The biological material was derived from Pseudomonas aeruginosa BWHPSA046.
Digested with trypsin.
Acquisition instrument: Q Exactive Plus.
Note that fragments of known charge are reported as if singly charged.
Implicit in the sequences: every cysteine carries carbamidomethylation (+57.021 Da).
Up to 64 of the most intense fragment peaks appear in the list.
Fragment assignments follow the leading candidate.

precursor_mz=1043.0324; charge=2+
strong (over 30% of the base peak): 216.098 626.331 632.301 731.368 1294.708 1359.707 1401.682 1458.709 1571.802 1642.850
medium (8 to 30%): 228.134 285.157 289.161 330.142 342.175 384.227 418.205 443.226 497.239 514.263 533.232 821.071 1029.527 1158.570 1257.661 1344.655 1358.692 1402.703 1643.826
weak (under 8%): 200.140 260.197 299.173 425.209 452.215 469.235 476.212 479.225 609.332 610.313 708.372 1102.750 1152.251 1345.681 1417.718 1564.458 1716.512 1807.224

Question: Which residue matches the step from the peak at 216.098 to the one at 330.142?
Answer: Between the peaks lies a gap of 114.044, matching asparagine (N), for which the residue mass is 114.043.

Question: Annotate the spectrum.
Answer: 200.140 [internal-NL-CO] | 216.098 [b2] | 228.134 [internal-NL] | 289.161 [y2] | 299.173 [internal-NLA] | 330.142 [b3] | 418.205 [y3] | 425.209 [b4-H2O] | 443.226 [b4] | 497.239 [b5-NH3] | 514.263 [b5] | 533.232 [y4] | 609.332 [b6-H2O] | 610.313 [b6-NH3] | 632.301 [y5] | 731.368 [y6] | 1029.527 [y9] | 1158.570 [y10] | 1257.661 [y11] | 1344.655 [y12] | 1401.682 [y13] | 1458.709 [y14] | 1571.802 [y15] | 1642.850 [y16]

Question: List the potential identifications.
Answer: SQNLALGGSVENAIVVDENR
Probability correct: 99%

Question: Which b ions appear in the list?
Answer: b2, b3, b4 and b5.